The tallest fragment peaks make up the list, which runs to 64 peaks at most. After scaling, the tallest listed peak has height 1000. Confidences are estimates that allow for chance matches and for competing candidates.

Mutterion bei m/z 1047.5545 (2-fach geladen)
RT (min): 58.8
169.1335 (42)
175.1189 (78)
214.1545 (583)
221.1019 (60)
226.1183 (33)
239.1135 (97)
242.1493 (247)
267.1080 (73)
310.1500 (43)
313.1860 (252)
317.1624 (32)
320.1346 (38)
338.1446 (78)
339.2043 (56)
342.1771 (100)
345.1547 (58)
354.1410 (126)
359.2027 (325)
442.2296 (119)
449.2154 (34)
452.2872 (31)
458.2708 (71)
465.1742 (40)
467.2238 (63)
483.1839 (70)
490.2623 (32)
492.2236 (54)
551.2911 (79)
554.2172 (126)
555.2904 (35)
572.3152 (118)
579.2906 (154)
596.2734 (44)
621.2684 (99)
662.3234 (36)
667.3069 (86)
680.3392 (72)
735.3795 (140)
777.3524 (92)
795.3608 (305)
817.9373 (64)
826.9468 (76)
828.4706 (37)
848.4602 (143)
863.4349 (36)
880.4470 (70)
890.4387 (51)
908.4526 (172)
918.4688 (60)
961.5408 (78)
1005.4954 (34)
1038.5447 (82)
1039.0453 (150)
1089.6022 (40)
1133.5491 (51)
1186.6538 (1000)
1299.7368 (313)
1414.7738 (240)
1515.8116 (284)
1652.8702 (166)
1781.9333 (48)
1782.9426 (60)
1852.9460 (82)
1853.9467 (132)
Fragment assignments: {"y1": 175.1189, "y3": 359.2027, "y4": 458.2708, "y5": 572.3152, "y6": 735.3795, "y7": 848.4602, "y8": 961.5408, "y9": 1089.6022, "y10": 1186.6538, "y11": 1299.7368, "y12": 1414.7738, "y13": 1515.8116, "y14": 1652.8702, "y14^2+": 826.9468, "y15": 1781.9333, "y16": 1852.9460, "b2": 242.1493, "b3": 313.1860, "b4": 442.2296, "b5": 579.2906, "b6": 680.3392, "b7": 795.3608, "b8": 908.4526, "b9": 1005.4954, "b10": 1133.5491, "y3-NH3": 342.1771, "y5-NH3": 555.2904, "y14-H2O^2+": 817.9373, "y16-NH3^2+": 918.4688, "b6-H2O": 662.3234, "b7-H2O": 777.3524, "b8-H2O": 890.4387, "a2": 214.1545, "a5": 551.2911, "a8": 880.4470, "prec-H2O^2+": 1038.5447, "prec-NH3^2+": 1039.0453, "int(HT-H2O)": 221.1019, "int(PQ)": 226.1183, "int(HT)": 239.1135, "int(EH)": 267.1080, "int(AEH-H2O)": 320.1346, "int(AEH)": 338.1446, "int(LPQ)": 339.2043, "int(HTD)": 354.1410, "int(LPQI)": 452.2872, "int(HTDL)": 467.2238, "int(EHTD)": 483.1839, "int(LYNV)": 490.2623, "y15 M+1": 1782.9426, "y16 M+1": 1853.9467}
Peptide candidates:
1) [Carbamidomethyl]-AIAEHTDLPQILYNVPSR [70%]

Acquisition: Species of origin: Escherichia coli. The digestion used trypsin. Peptides were fragmented with HCD and the spectra were recorded on Q Exactive.